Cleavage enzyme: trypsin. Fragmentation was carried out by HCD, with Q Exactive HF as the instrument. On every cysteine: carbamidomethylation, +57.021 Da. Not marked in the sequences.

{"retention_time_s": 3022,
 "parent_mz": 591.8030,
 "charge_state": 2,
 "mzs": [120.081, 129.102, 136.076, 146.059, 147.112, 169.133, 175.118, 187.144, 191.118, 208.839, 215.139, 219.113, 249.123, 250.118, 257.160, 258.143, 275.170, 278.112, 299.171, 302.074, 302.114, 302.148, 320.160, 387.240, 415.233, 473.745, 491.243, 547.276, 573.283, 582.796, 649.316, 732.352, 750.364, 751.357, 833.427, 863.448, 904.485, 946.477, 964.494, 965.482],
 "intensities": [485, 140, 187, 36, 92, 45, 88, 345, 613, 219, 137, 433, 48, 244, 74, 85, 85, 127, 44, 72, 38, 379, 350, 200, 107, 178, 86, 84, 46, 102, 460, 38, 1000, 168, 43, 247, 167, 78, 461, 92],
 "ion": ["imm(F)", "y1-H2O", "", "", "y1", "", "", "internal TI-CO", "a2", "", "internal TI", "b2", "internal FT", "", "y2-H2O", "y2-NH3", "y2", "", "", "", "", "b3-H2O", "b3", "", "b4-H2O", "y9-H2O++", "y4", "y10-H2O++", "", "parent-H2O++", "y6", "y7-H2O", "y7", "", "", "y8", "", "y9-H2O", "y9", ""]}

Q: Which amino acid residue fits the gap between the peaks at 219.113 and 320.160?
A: The separation is 101.047, consistent with threonine (T) at residue mass 101.048.

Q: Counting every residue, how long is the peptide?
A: The peptide is 11 residues long.

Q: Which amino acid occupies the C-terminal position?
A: K = lysine.

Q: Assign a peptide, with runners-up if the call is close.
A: AFTITGTSEQK [very strong, 99%]